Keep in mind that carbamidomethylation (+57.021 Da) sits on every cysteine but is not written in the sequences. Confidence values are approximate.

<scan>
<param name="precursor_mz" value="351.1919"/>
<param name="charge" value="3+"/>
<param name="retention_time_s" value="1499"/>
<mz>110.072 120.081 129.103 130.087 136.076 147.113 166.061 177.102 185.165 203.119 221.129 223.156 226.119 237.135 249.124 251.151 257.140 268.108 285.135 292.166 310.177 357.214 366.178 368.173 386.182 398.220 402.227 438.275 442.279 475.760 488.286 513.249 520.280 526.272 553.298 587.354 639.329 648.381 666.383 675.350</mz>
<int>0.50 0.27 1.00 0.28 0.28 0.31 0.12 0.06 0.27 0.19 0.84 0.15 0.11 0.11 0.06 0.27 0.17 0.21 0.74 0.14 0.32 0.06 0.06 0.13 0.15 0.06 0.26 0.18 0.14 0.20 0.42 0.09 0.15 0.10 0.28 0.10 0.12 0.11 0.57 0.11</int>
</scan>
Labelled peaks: 147.11 y1 +K; 310.18 y2 +Y; 438.28 y3 +K; 553.30 y4 +D; 666.38 y5 +L; 402.23 y6++ +H; 475.76 y7++ +F; 249.12 b2 +TF; 386.18 b3 +H; 129.10 y1-H2O; 130.09 y1-NH3; 292.17 y2-H2O; 648.38 y5-H2O; 368.17 b3-H2O; 221.13 a2; 223.16 internal HL-CO; 251.15 internal HL; 257.14 internal FH-CO; 285.14 internal FH; 357.21 internal LDK; 366.18 internal HLD; 398.22 internal FHL; 513.25 internal FHLD; 520.28 internal LDKY; 110.07 Imm-H; 120.08 Imm-F; 136.08 Imm-Y
Peptide call: TFHLDKYK
Match probability: 99%
Molecular formula: C50H74N12O13 | Calculated mass: 1050.5498 Da | Precursor mass error: +3.8 ppm | Share of listed intensity explained: 79% | Backbone bonds with an ion: 7 of 7 | Source protein: Protein Z-dependent protease inhibitor (SERPINA10, Q9UK55) | Protein's organism: Homo sapiens | Precursor neutral mass: 1050.554 Da | Stretches of unproven order: none

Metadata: Sample source (organism): Homo sapiens. How were the ions fragmented? By HCD.